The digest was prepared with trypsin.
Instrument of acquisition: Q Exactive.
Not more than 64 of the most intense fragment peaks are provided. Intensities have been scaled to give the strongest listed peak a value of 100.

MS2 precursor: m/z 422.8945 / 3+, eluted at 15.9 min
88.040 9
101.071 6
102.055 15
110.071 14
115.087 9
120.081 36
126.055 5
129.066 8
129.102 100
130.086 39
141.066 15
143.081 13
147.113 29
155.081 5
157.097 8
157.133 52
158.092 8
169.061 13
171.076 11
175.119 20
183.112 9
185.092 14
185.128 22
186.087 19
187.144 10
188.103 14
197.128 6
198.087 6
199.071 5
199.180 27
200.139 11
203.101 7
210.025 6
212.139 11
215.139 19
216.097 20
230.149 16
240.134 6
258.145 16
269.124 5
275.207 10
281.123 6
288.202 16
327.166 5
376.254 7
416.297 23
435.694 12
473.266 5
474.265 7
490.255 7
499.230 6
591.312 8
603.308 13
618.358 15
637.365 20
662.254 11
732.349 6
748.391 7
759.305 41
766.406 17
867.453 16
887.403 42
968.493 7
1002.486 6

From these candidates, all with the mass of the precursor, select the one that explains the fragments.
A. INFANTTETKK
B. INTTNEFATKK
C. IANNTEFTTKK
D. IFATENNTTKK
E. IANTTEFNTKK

Option E. In terms of matched b and y ions, the counts are 3 for A, 3 for B, 5 for C, 3 for D and 8 for E.

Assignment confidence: confident, 99%
Matched peaks:
m/z 102.055: immonium E
m/z 120.081: immonium F
m/z 129.102: y1-H2O
m/z 130.086: y1-NH3
m/z 147.113: y1
m/z 157.133: a2
m/z 185.128: b2
m/z 275.207: y2
m/z 376.254: y3
m/z 473.266: y4-NH3
m/z 637.365: y5
m/z 748.391: y6-H2O
m/z 766.406: y6
m/z 867.453: y7
m/z 968.493: y8